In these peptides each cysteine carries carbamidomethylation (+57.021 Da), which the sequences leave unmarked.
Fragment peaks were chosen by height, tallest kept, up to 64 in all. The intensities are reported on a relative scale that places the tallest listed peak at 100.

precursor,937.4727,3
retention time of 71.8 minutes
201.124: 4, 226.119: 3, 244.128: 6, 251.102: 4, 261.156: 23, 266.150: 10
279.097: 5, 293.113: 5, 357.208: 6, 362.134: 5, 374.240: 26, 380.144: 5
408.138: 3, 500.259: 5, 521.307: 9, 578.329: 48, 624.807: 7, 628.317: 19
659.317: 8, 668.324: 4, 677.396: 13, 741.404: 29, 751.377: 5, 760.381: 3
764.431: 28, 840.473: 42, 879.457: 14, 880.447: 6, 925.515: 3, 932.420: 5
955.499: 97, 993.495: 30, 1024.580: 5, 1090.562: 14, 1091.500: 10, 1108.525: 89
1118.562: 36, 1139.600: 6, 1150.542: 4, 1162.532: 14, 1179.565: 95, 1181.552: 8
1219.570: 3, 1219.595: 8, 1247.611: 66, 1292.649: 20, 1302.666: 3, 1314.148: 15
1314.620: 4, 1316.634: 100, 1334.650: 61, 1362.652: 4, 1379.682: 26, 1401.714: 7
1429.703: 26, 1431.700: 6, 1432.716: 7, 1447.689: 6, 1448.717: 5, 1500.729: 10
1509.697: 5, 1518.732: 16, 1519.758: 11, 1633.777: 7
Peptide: IAPPAPHQIVDYESLAN(+0.98)NDSVGFLNK
ID confidence: good
Other possibilities: IAPPAPHQIVDYESLANN(+0.98)DSVGFLNK - speculative
The site of the modification is ambiguous.
PTMs: deamidation on N17
Mass error: +1.4 ppm
Intensity explained: 50%
Cleavages seen: 16 of 25
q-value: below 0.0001
Protein: UTP--glucose-1-phosphate uridylyltransferase (SMACR_04810, A0A8S8ZWD4)
Residues: 98-123
Taxon: Sordaria macrospora
Observed mass: 2809.396 Da
Stretches of unproven order: I1-I9, N25-K26
Interpreted peaks, assuming the first: 1179.565 (y11), 1108.525 (y10), 578.329 (y5), 993.495 (y9), 764.431 (y7), 1379.682 (y13), 374.240 (y3), 261.156 (y2), 1292.649 (y12), 628.317 (internal PPAPHQ), 1518.732 (b14), 1162.532 (y11-NH3), 879.457 (y8), 677.396 (y6), 1500.729 (b14-H2O), 266.150 (internal APP), 1091.500 (y10-NH3), 521.307 (y4), 1432.716 (b13 iso1), 357.208 (y3-NH3), 1431.700 (b13), 1139.600 (b11), 244.128 (y2-NH3), 751.377 (b14-NH3(2+)), 380.144 (internal YES), 500.259 (internal PPAPH), 1024.580 (b10), 279.097 (internal DY), 293.113 (internal YE), 362.134 (internal YES-H2O), 251.102 (internal DY-CO), 1362.652 (y13-NH3), 201.124 (internal SL), 408.138 (internal DYE), 1302.666 (b12), 925.515 (b9)

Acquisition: Taxon: Sordaria macrospora. Experimental condition: strain: R19027 (wild type); genotype: wild type; genome: PRJNA391581; material: mycelium; time: 7 days; medium: BMM liquid medium; method: trypsin digestion, pH 8. The protease here was trypsin.